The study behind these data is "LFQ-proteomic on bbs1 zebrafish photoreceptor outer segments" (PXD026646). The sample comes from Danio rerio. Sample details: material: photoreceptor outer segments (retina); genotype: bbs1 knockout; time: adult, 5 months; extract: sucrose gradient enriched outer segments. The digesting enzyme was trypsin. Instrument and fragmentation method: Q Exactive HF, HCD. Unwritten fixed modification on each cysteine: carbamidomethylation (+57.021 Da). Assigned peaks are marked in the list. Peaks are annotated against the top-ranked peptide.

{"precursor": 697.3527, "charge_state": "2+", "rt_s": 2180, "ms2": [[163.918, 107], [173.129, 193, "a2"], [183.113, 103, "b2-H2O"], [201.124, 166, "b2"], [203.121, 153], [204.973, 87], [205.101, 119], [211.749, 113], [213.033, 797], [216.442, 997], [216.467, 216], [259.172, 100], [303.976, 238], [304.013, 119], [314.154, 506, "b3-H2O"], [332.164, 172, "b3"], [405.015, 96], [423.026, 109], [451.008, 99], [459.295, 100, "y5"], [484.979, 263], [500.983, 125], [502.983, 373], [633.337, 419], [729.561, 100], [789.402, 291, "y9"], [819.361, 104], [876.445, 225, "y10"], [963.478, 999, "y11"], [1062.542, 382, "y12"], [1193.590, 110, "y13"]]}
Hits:
* VTMVSSGGSEIGAAK (prob. 90%)
Modifications: none; Formula: C57H100N16O22S; Monoisotopic mass: 1392.6919 Da; Precursor error: -0.7 ppm; Intensity explained: 41%; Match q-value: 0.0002; Order not shown by the fragments: V1-T2, G7-E10, I11-K15